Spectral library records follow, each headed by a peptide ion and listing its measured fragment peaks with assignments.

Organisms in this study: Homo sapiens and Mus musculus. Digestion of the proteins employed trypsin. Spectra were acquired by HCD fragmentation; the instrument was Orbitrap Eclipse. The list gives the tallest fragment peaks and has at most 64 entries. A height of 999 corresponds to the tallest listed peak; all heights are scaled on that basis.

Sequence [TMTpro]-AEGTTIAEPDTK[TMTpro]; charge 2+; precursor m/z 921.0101
137.62	24	?
138.05	30	?
171.52	27	?
172.98	28	?
175.12	43	?
177.42	24	?
178.71	25	?
181.47	999	?
181.48	270	?
181.48	52	?
200.57	27	?
204.76	27	?
230.17	128	?
230.74	26	?
232.18	32	?
233.18	75	?
256.81	25	?
264.87	27	?
270.90	31	?
278.91	29	?
286.53	31	?
305.21	167	intact tag
348.26	140	a1
376.25	237	b1
379.80	32	?
451.32	156	y1
460.24	37	?
477.30	72	a2
505.29	171	b2
547.32	32	?
552.37	343	y2
562.32	125	b3
571.27	29	?
603.31	32	?
604.31	40	?
635.37	74	a4
657.61	28	?
663.36	213	b4
677.38	31	?
720.38	73	?
728.39	34	?
736.42	58	a5
746.40	146	b5-H2O
764.41	244	b5
764.45	426	y4
833.47	37	?
849.50	107	a6
859.48	131	b6-H2O
875.48	61	y5-H2O
877.49	176	b6
887.29	37	?
893.49	77	y5
910.98	29	?
948.53	217	b7
964.53	118	y6
1077.58	173	b8
1193.03	31	?
1202.61	31	?
1235.62	34	?
1289.65	52	b10
1610.79	34	?
1680.83	72	?
1683.84	38	?
1686.87	47	?
Match confidence: very strong

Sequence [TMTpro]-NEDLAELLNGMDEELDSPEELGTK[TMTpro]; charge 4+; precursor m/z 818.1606
120.08	38	?
172.07	46	internal-NG
181.48	313	?
185.09	31	internal-SP
197.13	30	?
199.11	96	internal-PE-CO
201.09	129	internal-AE
215.14	50	internal-EL-CO
217.08	53	internal-ED-CO
227.10	196	internal-PE
228.13	38	internal-LN
230.17	65	?
233.18	38	?
241.08	47	internal-EE-H2O
243.13	43	internal-EL
245.08	111	internal-ED
259.09	59	internal-EE
285.16	38	internal-LNG
303.11	33	internal-NGM
304.10	32	internal-GMD
305.21	83	intact tag
314.14	29	internal-SPE
314.17	28	internal-LAE
323.17	39	?
332.17	73	?
356.11	30	internal-DEE-H2O
356.15	213	internal-PEE
374.12	82	internal-DEE
388.29	45	?
388.71	199	?
419.26	85	b1
424.23	145	?
443.18	39	internal-SPEE
451.32	362	y1
469.23	41	internal-PEEL
488.75	72	?
534.36	36	y2-H2O
548.30	75	b2
552.37	238	y2
591.38	171	y3-H2O
608.39	28	?
609.39	652	y3
662.32	36	?
663.33	799	b3
687.36	110	?
704.46	51	y4-H2O
722.47	151	y4
748.42	47	a4
776.41	528	b4
802.46	41	?
833.50	52	y5-H2O
847.45	429	b5
851.51	56	y5
948.50	56	a6
975.49	49	?
976.49	999	b6
1059.60	72	y7-H2O
1061.58	34	a7
1077.61	86	y7
1089.57	263	b7
1146.63	33	y8-H2O
1164.64	28	y8
1202.66	81	b8
1261.66	28	y9-H2O
Match confidence: very strong

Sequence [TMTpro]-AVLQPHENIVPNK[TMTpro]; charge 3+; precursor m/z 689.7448
166.06	47	?
175.12	44	?
181.47	122	?
181.48	133	?
207.12	246	internal-PH-CO
230.17	109	?
233.18	42	?
235.12	252	internal-PH
242.15	24	internal-LQ
244.09	28	internal-EN
267.11	38	internal-HE
294.71	48	?
303.22	21	?
305.21	95	intact tag
323.22	31	?
348.26	44	a1
358.73	36	?
364.16	99	internal-PHE
376.25	201	b1
381.15	46	internal-HEN
388.29	66	?
409.15	25	?
433.25	40	?
447.32	44	a2
450.21	21	?
451.32	218	y1
453.28	37	?
461.79	144	?
467.28	24	b6-NH3^2+
475.32	426	b2
475.79	248	b6^2+
478.20	118	internal-PHEN
526.31	70	?
531.31	24	b7-H2O^2+
540.31	324	b7^2+
560.41	26	a3
563.29	56	?
565.36	105	y2
574.82	94	?
583.34	124	?
587.40	39	?
588.33	21	b8-H2O^2+
588.40	445	b3
588.82	31	b8-NH3^2+
591.29	92	internal-PHENI
596.83	30	?
597.33	559	b8^2+
605.43	86	?
631.36	41	?
639.88	91	?
653.88	92	b9^2+
661.41	48	?
662.37	26	?
662.42	837	y3
715.46	62	?
716.46	999	b4
761.48	155	y4
771.47	42	?
933.50	21	?
1193.65	25	b8
1217.64	82	?
1220.65	34	?
1222.65	37	?
1223.65	39	?
Match confidence: very strong

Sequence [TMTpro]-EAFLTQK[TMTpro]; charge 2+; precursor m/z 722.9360
120.08	90	imm(F)
175.12	296	?
179.17	157	?
181.47	707	?
181.48	258	?
183.15	85	?
230.17	497	?
232.18	209	?
233.18	633	?
270.11	197	?
305.21	727	intact tag
323.23	173	?
362.24	107	?
388.29	208	?
390.30	87	?
404.28	89	?
406.26	276	a1
418.30	171	?
434.26	999	b1
451.32	771	y1
463.28	102	?
468.28	269	?
477.30	125	a2
491.28	385	?
505.29	690	b2
516.24	89	?
531.38	95	?
538.35	113	?
562.35	179	y2-NH3
567.35	285	?
579.38	307	y2
590.35	292	?
595.37	343	?
624.37	291	a3
652.36	782	b3
680.43	387	y3
704.41	96	?
708.46	115	?
709.42	93	?
710.42	98	?
720.44	204	?
737.42	337	?
765.45	339	b4
766.45	363	?
793.51	166	y4
848.48	89	b5-H2O
849.49	138	?
851.50	134	?
855.53	111	?
866.50	155	b5
867.50	170	b5 isotope
941.58	97	?
989.54	184	?
990.54	248	?
994.55	86	b6
995.55	138	?
1012.62	137	?
1141.66	117	?
1189.54	109	?
1213.70	88	?
1267.71	116	?
1284.73	767	?
1288.74	210	?
1290.75	235	?
Match confidence: strong

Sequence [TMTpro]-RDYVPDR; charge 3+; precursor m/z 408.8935
136.08	247	imm(Y)
141.07	31	?
157.11	42	y1-H2O
158.09	195	y1-NH3
172.07	111	?
175.12	999	y1
181.47	33	?
181.48	85	?
184.07	76	?
185.09	61	internal-PD-CO
186.09	33	?
198.09	34	?
201.10	36	?
212.10	46	?
213.09	126	internal-PD
215.11	31	?
229.09	27	?
230.11	97	?
231.16	38	b1^2+
241.09	29	?
251.10	74	internal-DY-CO
252.68	78	?
254.13	31	?
255.11	116	?
258.16	29	?
259.14	40	?
272.14	31	y2-H2O
273.12	119	y2-NH3
279.10	46	internal-DY
288.67	167	b2^2+
290.15	53	y2
300.13	27	?
305.21	121	intact tag
316.16	46	y5-H2O^2+
322.24	41	?
323.23	40	?
327.17	59	?
333.19	170	?
356.21	34	?
369.19	38	y3-H2O
370.17	268	y3-NH3
370.21	54	b3^2+
387.20	414	y3
404.23	299	?
405.74	90	?
419.26	31	?
419.74	31	b4^2+
444.29	43	?
451.32	37	?
460.29	28	?
475.26	116	?
486.27	90	y4
532.28	139	?
559.32	245	b2-NH3
589.31	156	?
646.33	78	?
649.33	189	y5
655.36	38	?
678.34	32	?
686.38	33	?
694.38	40	?
703.35	55	?
722.38	36	b3-NH3
764.36	140	y6
Match confidence: very strong